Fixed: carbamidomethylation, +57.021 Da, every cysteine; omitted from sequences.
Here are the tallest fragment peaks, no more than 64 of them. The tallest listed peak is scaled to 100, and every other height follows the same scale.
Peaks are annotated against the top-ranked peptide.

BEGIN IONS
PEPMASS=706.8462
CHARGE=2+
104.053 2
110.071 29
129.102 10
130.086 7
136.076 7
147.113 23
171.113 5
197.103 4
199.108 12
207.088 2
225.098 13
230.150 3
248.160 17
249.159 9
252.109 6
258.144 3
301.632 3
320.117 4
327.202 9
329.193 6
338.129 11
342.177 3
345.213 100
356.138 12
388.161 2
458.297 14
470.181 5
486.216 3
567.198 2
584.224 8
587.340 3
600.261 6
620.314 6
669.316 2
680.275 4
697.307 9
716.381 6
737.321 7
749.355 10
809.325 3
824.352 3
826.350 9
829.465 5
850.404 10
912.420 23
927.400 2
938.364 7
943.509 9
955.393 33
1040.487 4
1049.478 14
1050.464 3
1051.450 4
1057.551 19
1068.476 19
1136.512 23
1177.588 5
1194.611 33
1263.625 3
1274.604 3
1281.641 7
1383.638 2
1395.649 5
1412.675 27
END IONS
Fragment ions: 147.113 (y1 +K), 248.160 (y2 +T), 345.213 (y3 +P), 458.297 (y4 +I), 587.340 (y5 +E), 716.381 (y6 +E), 829.465 (y7 +L), 943.509 (y8 +N), 1057.551 (y9 +N), 1194.611 (y10 +H), 1281.641 (y11 +S), 356.138 (b3 +MSH), 470.181 (b4 +N), 584.224 (b5 +N), 697.307 (b6 +L), 826.350 (b7 +E), 955.393 (b8 +E), 1068.476 (b9 +I), 129.102 (y1-18), 130.086 (y1-17), 230.150 (y2-18), 327.202 (y3-18), 1177.588 (y10-17), 1263.625 (y11-18), 338.129 (b3-18), 567.198 (b5-17), 680.275 (b6-17), 809.325 (b7-17), 938.364 (b8-17), 1050.464 (b9-18), 1051.450 (b9-17), 669.316 (a6), 927.400 (a8), 1040.487 (a9), 1412.675 (precursor), 171.113 (PT-28 internal), 197.103 (SH-28 internal), 199.108 (PT internal), 207.088 (SH-18 internal), 225.098 (SH internal), 252.109 (HN internal), 342.177 (NNL internal), 486.216 (NLEE internal), 104.053 (imm M), 110.071 (imm H)
Matches:
- MSHNNLEEIPTK - 99%
PTMs: none | Calculated monoisotopic mass: 1411.6766 Da | Precursor error: +0.9 ppm | Bond coverage: 11 of 11 | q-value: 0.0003 | Residues whose order the peaks leave open: none

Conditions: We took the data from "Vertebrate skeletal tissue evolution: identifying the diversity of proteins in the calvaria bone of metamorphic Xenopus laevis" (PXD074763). Taxon: Xenopus laevis. The study characterises the protein composition of calvaria (frontoparietal) bone from metamorphic Xenopus laevis tadpoles, to compare variation between sister proteins produced by gene duplication. Bone matrix proteins were extracted sequentially with guanidine (E1) and then EDTA (E2) and analysed by shotgun proteomics. The sample: material: calvaria bone (frontoparietal); time: stage NF60 (metamorphic tadpole). Protein cleavage by trypsin. Spectra from Q Exactive HF-X. The peak lists were processed by MaxQuant, which moves fragments of known charge to their 1+ m/z.